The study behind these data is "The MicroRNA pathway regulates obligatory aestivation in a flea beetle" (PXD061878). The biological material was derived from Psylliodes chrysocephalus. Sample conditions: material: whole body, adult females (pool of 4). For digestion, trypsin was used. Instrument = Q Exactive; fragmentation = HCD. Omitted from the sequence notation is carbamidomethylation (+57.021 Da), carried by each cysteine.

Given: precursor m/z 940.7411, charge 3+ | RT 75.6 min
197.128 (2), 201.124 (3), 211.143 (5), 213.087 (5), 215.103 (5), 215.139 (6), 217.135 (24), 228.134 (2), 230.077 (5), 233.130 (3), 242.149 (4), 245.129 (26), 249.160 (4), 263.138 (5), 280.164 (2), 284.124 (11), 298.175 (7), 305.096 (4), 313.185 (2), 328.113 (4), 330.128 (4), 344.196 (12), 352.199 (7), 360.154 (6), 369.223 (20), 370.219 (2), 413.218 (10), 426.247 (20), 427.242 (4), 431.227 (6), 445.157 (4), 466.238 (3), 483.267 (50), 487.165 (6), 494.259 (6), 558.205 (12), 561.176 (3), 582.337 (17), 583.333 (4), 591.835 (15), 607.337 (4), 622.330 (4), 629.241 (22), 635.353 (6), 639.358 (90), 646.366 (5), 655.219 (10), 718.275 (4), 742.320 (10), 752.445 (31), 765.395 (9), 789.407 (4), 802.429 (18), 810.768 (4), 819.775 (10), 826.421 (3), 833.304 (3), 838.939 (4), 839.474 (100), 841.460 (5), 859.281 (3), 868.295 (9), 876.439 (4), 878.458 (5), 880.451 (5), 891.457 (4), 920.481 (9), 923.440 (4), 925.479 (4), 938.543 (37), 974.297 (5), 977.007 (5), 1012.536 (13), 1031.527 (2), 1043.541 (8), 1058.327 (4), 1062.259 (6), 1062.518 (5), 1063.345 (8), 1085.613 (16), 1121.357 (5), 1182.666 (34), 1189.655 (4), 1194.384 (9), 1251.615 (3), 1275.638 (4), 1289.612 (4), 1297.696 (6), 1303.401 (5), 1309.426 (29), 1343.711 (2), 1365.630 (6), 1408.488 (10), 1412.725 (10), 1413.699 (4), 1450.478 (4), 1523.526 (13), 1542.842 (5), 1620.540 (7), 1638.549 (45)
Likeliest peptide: GMFGGMHDDDMDVDDPFVSLGVGGPPR (prob. 99%)
PTMs: none
Calculated monoisotopic mass: 2819.1989 Da
Intensity explained: 67%
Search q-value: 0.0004
Protein match: J domain-containing protein (PSYICH_LOCUS4410, A0A9P0CR77)
Location: 122-148
Measured neutral mass: 2819.201 Da
Order taken from the database: G1-H7, D9-D12, P25-R27
What each peak is: 369.223: y3, 426.247: y4, 483.267: y5, 582.337: y6, 639.358: y7, 752.445: y8, 839.474: y9, 938.543: y10, 1085.613: y11, 1182.666: y12, 591.835: y12^2, 1297.696: y13, 1412.725: y14, 718.275: b7, 833.304: b8, 1309.426: b12, 655.219: b12^2, 1408.488: b13, 1523.526: b14, 1638.549: b15, 819.775: b15^2, 868.295: b16^2, 352.199: y3-NH3, 466.238: y5-NH3, 622.330: y7-NH3, 1620.540: b15-H2O, 810.768: b15-H2O^2, 201.124: int SL, 213.087: int DP, 215.103: int DV, 217.135: int PF-CO, 245.129: int PF, 328.113: int DDP, 330.128: int DVD, 344.196: int PFV, 360.154: int DPF, 431.227: int PFVS, 445.157: int DVDD